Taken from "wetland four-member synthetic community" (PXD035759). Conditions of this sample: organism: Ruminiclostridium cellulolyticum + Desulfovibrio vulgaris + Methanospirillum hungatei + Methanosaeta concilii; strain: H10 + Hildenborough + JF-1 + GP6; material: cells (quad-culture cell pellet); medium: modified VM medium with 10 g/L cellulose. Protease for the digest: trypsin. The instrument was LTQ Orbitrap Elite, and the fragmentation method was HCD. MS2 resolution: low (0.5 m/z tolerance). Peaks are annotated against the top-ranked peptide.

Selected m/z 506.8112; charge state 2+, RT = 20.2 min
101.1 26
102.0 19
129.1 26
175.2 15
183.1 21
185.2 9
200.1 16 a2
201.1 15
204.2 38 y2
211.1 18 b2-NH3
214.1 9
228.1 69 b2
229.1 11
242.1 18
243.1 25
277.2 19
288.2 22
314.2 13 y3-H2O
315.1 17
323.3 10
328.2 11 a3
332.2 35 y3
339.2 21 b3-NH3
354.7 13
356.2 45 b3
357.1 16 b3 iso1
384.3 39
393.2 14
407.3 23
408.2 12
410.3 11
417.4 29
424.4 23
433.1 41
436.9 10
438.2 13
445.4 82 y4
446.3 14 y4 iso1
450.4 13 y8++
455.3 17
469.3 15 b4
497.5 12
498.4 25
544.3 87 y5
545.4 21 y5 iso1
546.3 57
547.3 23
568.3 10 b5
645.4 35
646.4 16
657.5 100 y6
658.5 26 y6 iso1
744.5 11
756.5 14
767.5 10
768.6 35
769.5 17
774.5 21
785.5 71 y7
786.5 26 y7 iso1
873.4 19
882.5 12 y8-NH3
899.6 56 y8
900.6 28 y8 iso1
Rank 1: INQLVLQGK (near certain)
PTMs: none
Monoisotopic mass: 1011.6077 Da
Matched intensity: 51%
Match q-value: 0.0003
Observed mass: 1011.608 Da
Residues the ladder does not order: G8-K9